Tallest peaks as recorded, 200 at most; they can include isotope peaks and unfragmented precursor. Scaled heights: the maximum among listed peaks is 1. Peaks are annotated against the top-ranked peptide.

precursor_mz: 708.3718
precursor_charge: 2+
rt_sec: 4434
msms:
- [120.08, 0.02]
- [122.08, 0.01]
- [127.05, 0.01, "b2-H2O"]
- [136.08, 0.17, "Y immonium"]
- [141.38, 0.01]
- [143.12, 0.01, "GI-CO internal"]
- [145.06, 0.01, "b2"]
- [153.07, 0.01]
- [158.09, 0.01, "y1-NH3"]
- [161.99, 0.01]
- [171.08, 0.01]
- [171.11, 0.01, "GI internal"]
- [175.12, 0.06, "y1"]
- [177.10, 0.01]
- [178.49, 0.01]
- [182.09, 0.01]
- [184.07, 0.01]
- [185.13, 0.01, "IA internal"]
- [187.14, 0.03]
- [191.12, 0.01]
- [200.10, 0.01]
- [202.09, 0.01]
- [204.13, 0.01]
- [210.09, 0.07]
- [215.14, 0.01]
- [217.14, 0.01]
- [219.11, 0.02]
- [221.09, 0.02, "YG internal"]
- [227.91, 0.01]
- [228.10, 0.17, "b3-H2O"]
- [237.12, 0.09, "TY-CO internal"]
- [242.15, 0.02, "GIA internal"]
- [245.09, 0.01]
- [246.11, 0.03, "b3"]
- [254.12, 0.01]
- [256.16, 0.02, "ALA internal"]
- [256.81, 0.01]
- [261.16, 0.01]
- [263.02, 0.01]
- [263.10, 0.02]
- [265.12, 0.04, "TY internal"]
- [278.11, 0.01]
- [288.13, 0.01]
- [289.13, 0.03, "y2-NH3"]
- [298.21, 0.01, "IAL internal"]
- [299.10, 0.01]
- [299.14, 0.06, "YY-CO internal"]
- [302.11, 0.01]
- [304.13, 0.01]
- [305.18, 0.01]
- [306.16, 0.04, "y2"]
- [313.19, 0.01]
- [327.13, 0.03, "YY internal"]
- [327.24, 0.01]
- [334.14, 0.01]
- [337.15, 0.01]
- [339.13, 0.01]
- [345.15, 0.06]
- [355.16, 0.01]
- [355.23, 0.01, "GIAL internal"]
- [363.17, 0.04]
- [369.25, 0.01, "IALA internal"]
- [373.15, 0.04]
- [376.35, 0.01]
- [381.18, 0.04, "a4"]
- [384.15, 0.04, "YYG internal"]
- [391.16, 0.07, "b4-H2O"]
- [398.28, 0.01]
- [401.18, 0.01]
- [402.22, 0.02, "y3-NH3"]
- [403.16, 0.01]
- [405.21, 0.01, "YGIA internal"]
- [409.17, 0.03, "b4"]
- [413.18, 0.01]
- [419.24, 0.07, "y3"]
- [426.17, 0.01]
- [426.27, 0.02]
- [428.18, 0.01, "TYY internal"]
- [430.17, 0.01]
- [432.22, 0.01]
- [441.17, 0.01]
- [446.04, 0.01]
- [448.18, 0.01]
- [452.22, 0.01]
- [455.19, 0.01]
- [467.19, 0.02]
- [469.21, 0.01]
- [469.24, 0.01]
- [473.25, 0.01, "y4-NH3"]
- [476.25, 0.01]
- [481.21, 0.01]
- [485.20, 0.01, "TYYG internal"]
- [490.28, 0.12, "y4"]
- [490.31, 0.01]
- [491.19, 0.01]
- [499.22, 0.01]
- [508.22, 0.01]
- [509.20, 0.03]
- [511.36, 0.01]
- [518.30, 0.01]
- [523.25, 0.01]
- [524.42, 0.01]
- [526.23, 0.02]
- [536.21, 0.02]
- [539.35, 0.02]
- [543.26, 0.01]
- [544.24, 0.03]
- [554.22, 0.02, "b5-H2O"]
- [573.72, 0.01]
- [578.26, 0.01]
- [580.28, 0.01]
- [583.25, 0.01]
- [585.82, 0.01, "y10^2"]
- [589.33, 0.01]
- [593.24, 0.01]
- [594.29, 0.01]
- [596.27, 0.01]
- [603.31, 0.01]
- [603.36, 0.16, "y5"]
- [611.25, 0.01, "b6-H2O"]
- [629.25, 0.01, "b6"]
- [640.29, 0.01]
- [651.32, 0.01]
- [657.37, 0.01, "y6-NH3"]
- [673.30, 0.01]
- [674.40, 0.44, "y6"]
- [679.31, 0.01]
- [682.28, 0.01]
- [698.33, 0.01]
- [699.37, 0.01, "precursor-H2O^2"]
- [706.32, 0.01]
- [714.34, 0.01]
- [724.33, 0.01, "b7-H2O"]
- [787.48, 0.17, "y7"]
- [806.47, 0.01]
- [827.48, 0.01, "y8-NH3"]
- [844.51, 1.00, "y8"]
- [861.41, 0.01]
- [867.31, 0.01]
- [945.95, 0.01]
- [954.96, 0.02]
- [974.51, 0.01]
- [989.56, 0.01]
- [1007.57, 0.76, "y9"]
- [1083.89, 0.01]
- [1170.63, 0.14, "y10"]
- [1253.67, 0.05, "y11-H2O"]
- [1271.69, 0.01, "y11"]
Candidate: GSTYYGIALALMR [99%]
Chemical formula: C64H102N16O18S | Theoretical neutral mass: 1414.7279 Da | Precursor mass error: +0.8 ppm | Share of listed intensity explained: 80% | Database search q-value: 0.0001 | Measured neutral mass: 1414.729 Da

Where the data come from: Sample: Staphylococcus aureus. Recorded for this sample: extract: insoluble protein fraction, trypsin digest. The protease used was trypsin. For these measurements the instrument was Q Exactive.